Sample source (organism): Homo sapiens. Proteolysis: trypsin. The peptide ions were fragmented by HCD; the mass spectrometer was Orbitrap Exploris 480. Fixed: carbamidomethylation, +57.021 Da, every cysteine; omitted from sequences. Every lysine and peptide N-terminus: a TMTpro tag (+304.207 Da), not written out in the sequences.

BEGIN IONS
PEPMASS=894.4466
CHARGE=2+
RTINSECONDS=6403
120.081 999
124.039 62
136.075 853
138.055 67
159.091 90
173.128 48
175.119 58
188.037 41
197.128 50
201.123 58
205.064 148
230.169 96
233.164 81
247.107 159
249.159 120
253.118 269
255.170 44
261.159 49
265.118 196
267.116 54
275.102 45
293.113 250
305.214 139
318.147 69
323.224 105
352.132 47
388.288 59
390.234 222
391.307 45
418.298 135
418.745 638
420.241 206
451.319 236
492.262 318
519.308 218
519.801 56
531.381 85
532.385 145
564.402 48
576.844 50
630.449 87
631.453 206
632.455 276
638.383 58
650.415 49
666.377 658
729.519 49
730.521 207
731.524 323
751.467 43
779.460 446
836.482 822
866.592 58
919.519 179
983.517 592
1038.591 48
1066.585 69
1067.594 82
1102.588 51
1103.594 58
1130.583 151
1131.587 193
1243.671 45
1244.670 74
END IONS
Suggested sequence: DVFLGM(ox)FLYEYA, firm, 99%
Mods: oxidation on M6
Formula: C80[13C]7H123N13[15N]2O23S
Calculated monoisotopic mass: 1786.8813 Da
Precursor error: -1.5 ppm
Explained intensity: 61%
Cleavages seen: 9 of 11
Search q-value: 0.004
Protein: Albumin (ALB, P02768)
Position in protein: 348-359
Specificity: one end was not made by the enzyme
Order not fixed by the main ion series: Y9-E10, Y11-A12
Peak annotations: 120.081 Imm-F; 136.075 Imm-Y; 836.482 b5; 666.377 b3; 983.517 b6; 779.460 b4; 253.118 y2; 293.113 int YE; 519.308 b2; 420.241 b1; 265.118 int YE-CO; 1131.587 b7 13C; 919.519 b6-CH4SO; 1130.583 b7; 205.064 int GM(ox); 305.214 cleaved tag; 1067.594 b7-CH4SO 13C; 233.164 int FL-CO; 318.147 int LGM(ox); 1066.585 b7-CH4SO; 1103.594 a7 13C; 638.383 a3; 1102.588 a7; 261.159 int FL; 352.132 int GM(ox)F; 275.102 int YE-H2O; 1243.671 b8; 751.467 a4